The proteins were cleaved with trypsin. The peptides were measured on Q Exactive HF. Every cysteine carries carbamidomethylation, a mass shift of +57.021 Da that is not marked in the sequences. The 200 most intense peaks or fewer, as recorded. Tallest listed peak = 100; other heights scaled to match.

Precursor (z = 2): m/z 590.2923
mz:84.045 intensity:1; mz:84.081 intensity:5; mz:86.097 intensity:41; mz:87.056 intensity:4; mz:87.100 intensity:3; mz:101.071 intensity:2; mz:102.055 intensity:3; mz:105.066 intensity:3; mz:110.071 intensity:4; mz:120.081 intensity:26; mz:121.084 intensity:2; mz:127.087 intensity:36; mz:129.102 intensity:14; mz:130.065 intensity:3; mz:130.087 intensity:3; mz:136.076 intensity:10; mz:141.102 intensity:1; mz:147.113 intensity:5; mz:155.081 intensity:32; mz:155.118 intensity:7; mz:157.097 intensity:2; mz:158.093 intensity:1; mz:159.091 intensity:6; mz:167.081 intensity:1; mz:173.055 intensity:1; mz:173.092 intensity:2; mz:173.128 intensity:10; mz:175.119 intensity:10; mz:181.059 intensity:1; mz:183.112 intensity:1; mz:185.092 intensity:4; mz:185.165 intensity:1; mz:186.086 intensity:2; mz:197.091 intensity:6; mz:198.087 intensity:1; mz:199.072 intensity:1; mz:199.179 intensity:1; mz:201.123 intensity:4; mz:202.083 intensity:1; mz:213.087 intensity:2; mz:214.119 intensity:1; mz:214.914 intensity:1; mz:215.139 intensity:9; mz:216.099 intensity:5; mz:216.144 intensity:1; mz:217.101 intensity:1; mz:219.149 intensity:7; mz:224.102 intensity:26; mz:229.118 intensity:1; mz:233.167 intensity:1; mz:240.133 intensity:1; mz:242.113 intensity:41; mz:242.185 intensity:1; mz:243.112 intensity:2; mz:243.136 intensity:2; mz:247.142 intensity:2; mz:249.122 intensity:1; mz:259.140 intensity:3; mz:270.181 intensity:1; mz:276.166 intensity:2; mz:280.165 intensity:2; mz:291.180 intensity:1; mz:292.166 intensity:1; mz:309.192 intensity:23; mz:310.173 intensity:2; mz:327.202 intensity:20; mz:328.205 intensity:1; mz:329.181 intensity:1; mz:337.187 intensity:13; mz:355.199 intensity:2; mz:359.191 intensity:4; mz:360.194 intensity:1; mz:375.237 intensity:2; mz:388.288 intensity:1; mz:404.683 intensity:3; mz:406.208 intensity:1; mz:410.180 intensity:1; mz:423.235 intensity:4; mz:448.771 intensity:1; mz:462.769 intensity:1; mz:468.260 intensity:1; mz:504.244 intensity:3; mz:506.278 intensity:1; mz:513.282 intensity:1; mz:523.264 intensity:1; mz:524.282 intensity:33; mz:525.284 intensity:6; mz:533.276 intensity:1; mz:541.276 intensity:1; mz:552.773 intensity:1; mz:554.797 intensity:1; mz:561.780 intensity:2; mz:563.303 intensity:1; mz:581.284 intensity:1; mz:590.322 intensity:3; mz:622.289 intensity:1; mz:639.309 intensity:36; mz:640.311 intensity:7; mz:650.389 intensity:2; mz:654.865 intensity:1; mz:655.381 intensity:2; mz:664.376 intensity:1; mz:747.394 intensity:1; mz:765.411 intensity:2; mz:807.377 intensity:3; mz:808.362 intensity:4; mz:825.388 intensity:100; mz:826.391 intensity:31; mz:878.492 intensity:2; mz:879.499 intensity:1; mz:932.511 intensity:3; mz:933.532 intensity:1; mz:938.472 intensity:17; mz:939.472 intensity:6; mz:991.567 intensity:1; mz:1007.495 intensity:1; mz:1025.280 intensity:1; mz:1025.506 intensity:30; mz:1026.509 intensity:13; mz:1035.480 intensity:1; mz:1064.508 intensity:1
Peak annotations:
ion	m/z
y6	825.39
b3	242.11
immonium L/I	86.10
a2	127.09
y5	639.31
y4	524.28
b2	155.08
y6+i	826.39
y8	1025.51
b3-H2O	224.10
immonium F	120.08
a4	327.20
y7	938.47
y8+i	1026.51
b4-H2O	337.19
y1	175.12
int(SI-CO)	173.13
y5+i	640.31
y7+i	939.47
immonium W	159.09
y4+i	525.28
int(SI)	201.12
int(PS)	185.09
y3	423.24
y6-NH3	808.36
y2-NH3	259.14
immonium L/I+i	87.10
y6-H2O	807.38
y6-NH3^2	404.68
b4	355.20
immonium F+i	121.08
y2	276.17
int(PS-CO)	157.10
y9^2	561.78
y8-H2O	1007.50
a4+i	328.21
int(PS-H2O)	167.08
precursor-H2O^2	581.28
b5	541.28
b5-H2O	523.26
y1-NH3	158.09
a3	214.12
int(TF)	249.12
y9-H2O^2	552.77
a5	513.28
int(SI-H2O)	183.11
y3-NH3	406.21
Top hit: GPSIWDTFTR [99%]
Modifications: none; Elemental formula: C54H78N14O16; Mass error: -1.7 ppm; Intensity explained: 76%; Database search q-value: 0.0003; Observed mass: 1178.570 Da